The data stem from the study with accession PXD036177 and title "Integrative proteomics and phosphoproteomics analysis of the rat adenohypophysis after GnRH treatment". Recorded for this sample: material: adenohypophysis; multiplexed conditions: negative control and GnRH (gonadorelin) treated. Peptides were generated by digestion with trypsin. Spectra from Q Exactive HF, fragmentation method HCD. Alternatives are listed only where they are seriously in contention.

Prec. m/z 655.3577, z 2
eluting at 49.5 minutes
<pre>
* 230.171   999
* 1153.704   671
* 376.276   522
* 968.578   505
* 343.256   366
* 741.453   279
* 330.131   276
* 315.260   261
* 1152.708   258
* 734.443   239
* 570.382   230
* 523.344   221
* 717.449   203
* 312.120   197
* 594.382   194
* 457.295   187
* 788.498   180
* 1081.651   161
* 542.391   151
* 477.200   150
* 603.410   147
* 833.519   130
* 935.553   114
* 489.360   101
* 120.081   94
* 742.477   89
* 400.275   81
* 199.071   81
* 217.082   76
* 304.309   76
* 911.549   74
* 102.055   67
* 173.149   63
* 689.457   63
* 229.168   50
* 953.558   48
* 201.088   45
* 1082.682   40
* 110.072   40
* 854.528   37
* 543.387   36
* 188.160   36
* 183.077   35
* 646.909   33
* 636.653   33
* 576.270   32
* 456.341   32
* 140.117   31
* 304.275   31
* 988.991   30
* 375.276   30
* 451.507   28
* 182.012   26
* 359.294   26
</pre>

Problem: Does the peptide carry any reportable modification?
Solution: Yes, the peptide carries acetylation on the N-terminus and a TMT 6/10/11-plex tag on K9.

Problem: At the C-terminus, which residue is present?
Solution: K = lysine.

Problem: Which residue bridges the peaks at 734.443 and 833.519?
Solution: The spacing of 99.076 matches valine (V), whose residue mass is 99.068.

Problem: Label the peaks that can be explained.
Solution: y1 +K[TMT6plex] at 376.276, y2 +L at 489.360, y3 +N at 603.410, y4 +M at 734.443, y5 +V at 833.519, b2 +[Acetyl]-AS at 201.088, b3 +E at 330.131, b4 +F at 477.200, b5 +V at 576.270, b2-H2O at 183.077, b3-H2O at 312.120, E immonium at 102.055, F immonium at 120.081, cleaved tag at 230.171

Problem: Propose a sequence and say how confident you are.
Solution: [Acetyl]-ASEFVMNLK[TMT6plex] 0.99
Further peaks fit a co-eluting peptide: [TMT6plex]-IGGIFAFK[TMT6plex], 2+, precursor 655.92. Ions: b2 at 400.275, b3 at 457.295, y2 at 523.344, b4 at 570.382, y3 at 594.382, b5 at 717.449, y4 at 741.453, b7 at 935.553, y7 at 968.578